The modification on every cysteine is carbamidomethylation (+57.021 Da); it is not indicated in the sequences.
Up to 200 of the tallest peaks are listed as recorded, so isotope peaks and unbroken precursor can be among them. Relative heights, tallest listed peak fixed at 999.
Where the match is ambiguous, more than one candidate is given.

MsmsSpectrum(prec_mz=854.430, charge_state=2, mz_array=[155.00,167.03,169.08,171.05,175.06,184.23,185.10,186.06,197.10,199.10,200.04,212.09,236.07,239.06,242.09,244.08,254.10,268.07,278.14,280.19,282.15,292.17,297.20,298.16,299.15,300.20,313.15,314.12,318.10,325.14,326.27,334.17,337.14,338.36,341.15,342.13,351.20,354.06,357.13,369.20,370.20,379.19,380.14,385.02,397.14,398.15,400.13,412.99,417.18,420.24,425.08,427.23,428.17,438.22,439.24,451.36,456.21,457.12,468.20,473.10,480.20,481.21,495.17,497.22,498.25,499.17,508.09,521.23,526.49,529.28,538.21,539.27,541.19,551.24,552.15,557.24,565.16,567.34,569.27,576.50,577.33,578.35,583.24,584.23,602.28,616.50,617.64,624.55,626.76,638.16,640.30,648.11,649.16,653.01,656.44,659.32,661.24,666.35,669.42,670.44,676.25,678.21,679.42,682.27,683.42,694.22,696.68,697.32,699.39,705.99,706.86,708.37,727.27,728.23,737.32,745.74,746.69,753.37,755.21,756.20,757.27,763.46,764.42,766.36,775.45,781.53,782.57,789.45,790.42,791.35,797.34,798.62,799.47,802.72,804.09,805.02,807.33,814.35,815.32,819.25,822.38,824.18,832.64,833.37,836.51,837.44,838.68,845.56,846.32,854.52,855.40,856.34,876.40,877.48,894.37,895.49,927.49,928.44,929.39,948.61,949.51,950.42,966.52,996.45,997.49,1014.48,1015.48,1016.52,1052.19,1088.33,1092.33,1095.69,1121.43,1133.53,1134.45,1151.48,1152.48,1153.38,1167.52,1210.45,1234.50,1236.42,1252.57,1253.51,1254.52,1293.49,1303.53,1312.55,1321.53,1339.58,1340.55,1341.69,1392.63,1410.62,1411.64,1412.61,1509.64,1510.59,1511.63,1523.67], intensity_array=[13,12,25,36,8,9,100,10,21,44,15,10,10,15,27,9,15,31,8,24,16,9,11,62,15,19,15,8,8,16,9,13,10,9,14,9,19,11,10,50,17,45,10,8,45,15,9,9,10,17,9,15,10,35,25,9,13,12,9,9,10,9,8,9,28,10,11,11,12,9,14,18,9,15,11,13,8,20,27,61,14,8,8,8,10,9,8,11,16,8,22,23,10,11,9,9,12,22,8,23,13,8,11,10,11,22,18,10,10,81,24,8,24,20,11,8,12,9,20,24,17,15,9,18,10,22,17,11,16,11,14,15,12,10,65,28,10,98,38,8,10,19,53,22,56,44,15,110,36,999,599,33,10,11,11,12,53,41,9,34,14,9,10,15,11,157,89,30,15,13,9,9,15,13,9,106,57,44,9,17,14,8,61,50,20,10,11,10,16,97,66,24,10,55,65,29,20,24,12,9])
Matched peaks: 185.10 y1 +R(+10), 300.20 y2 +D, 397.14 y3 +P, 498.25 y4 +T, 569.27 y5 +A, 640.30 y6 +A, 727.27 y7 +S, 814.35 y8 +S, 927.49 y9 +I, 1014.48 y10 +S, 1151.48 y11 +H, 576.50 y11++, 1252.57 y12 +T, 626.76 y12++, 1339.58 y13 +S, 670.44 y13++, 1410.62 y14 +A, 705.99 y14++, 1509.64 y15 +V, 804.09 y16++ +P, 199.10 b2 +TP, 298.16 b3 +V, 369.20 b4 +A, 456.21 b5 +S, 557.24 b6 +T, 694.22 b7 +H, 894.37 b9 +SI, 1523.67 b16, 167.03 y1-H2O, 282.15 y2-H2O, 379.19 y3-H2O, 480.20 y4-H2O, 551.24 y5-H2O, 797.34 y8-NH3, 996.45 y10-H2O, 1133.53 y11-H2O, 1392.63 y14-H2O, 280.19 b3-H2O, 351.20 b4-H2O, 438.22 b5-H2O, 539.27 b6-H2O, 676.25 b7-H2O, 876.40 b9-H2O, 1121.43 b12-H2O, 171.05 a2, 341.15 a4, 529.28 a6, 666.35 a7, 845.56 precursor-H2O++, 370.20 b4 isotope, 380.14 y3-H2O isotope, 398.15 y3 isotope, 499.17 y4 isotope, 815.32 y8 isotope, 997.49 y10-H2O isotope, 1015.48 y10 isotope, 1134.45 y11-H2O isotope, 1152.48 y11 isotope, 1253.51 y12 isotope, 1340.55 y13 isotope
Assignment: TPVASTHSISSAATPDR(+10)
Chance of being right: 0.99
Other possibilities: nothing close
Elemental formula: C64[13C]6H116N18[15N]4O27 | Calculated mass: 1706.8463 Da | Matched intensity: 38% | Bond coverage: 16 of 16 | From protein: MAP/microtubule affinity-regulating kinase 3 (MARK3, P27448) | Residues: 536-552 | Species: Homo sapiens

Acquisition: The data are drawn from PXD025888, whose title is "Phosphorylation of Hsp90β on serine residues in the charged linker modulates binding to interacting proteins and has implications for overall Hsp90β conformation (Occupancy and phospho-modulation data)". Taxonomy: Homo sapiens. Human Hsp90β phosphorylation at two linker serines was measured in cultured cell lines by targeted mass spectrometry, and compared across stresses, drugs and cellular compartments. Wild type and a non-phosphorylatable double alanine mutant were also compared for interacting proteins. Instrument = Orbitrap Fusion. Fragment masses are of low resolution, good to about 0.5 m/z.